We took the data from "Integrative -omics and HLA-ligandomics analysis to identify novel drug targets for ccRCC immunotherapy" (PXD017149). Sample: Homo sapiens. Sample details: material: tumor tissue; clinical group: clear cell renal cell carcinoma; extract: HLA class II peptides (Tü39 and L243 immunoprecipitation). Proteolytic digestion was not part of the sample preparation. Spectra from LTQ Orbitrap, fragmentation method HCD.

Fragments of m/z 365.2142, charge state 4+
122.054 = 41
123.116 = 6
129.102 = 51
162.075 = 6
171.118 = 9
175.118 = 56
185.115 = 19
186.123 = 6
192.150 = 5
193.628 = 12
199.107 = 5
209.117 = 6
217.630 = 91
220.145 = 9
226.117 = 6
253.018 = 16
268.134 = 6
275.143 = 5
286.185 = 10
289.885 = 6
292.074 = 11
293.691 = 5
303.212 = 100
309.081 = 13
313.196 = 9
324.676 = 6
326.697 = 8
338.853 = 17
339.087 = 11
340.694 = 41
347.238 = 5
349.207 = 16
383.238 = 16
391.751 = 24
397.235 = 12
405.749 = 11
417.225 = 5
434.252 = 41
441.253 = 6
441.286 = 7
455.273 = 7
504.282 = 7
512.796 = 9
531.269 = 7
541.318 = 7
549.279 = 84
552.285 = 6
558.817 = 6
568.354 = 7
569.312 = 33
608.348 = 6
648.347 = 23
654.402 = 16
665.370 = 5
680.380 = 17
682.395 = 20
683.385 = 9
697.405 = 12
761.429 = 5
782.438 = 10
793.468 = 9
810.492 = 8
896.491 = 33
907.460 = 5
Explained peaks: y1 (175.118), y2 (303.212), y3 (434.252), y3(2+) (217.630), y4 (549.279), y4(2+) (275.143), y5 (648.347), y5(2+) (324.676), y6 (761.429), y9(2+) (558.817), y10(2+) (608.348), y11(2+) (665.370), b6 (697.405), b6(2+) (349.207), b7 (810.492), b7(2+) (405.749), b9(2+) (512.796), y2-17 (286.185), y3-17 (417.225), y3-17(2+) (209.117), y4-18 (531.269), b2-17 (226.117), b6-17 (680.380), b6-17(2+) (340.694), b7-17 (793.468), b7-17(2+) (397.235), b9-17(2+) (504.282), b10-18(2+) (569.312), NVRA internal (441.253), VRAQ internal (455.273)
Best match: KNVRAQLVDMKR (99%)
PTMs: none
Elemental formula: C61H112N22O17S
Precursor mass error: -1.3 ppm
Share of listed intensity explained: 60%
Bond coverage: 9 of 11
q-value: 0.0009
Source protein: Fibrinogen alpha chain (FGA, P02671)
Taxon: Homo sapiens
Observed mass: 1456.828 Da